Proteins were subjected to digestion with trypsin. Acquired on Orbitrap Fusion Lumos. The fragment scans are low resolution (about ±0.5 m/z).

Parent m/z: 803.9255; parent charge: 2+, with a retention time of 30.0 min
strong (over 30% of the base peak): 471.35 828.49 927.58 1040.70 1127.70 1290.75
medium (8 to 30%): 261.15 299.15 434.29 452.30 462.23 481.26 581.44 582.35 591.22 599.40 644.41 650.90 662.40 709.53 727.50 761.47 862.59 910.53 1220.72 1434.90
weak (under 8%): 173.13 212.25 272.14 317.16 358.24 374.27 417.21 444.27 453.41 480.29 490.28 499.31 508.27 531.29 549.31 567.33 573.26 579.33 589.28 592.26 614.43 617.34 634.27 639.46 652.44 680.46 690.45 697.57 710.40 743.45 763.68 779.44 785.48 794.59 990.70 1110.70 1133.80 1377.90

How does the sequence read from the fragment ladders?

With m/z 803.9255 and charge 2+, the precursor has a neutral mass of 1605.836 Da.

The y ions, taken from the C-terminus, build up from water plus a proton (19.018):
y 261.15: +242.13 = a gap consistent with E + L/I, or K/Q + N
y 374.27: +113.12 = L/I
y 471.35: +97.08 = P
y 599.40: +128.05 = K/Q
y 727.50: +128.10 = K/Q
y 828.49: +100.99 = T
y 927.58: +99.09 = V
y 1040.70: +113.12 = L/I
y 1127.70: +87.00 = S
y 1290.75: +163.05 = Y
y 1377.90: +87.15 = S
y 1434.90: +57.00 = G
From the last y ion up to MH+: 171.94 = a gap consistent with A + T, or D + G

b series, N-terminal end first, starting from the mass of a proton (1.007):
b2 173.13: +172.12 = a gap consistent with A + T, or D + G
b4 317.16: +144.03 = a gap consistent with G + S
b5 480.29: +163.13 = Y
b6 567.33: +87.04 = S
b7 680.46: +113.13 = L/I
b8 779.44: +98.98 = V

Together the steps give <172.12>GSYSLVT(K/Q)(K/Q)PL<242.13>, with each open stretch written as its mass. I and L are not distinguished.

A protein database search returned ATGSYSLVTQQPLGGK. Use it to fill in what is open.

172.12 = AT (calculated 172.085)
242.13 = GGK (calculated 242.138)
Whole peptide: calculated 1605.836 Da, measured 1605.836.

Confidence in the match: 99%
Ions assigned: b2 = 173.13, b3-18 = 212.25, y3 = 261.15, b4-18 = 299.15, b4 = 317.16, y4 = 374.27, a5 = 452.30, b5-18 = 462.23, y5 = 471.35, b5 = 480.29, b6-18 = 549.31, b6 = 567.33, y6-18 = 581.44, y6-17 = 582.35, y6 = 599.40, a7 = 652.44, b7-18 = 662.40, b7 = 680.46, y7 = 727.50, b8-18 = 761.47, b8 = 779.44, y8 = 828.49, b9-18 = 862.59, y9-17 = 910.53, y9 = 927.58, y10 = 1040.70, y11-17 = 1110.70, y11 = 1127.70, y12 = 1290.75, y13 = 1377.90, y14 = 1434.90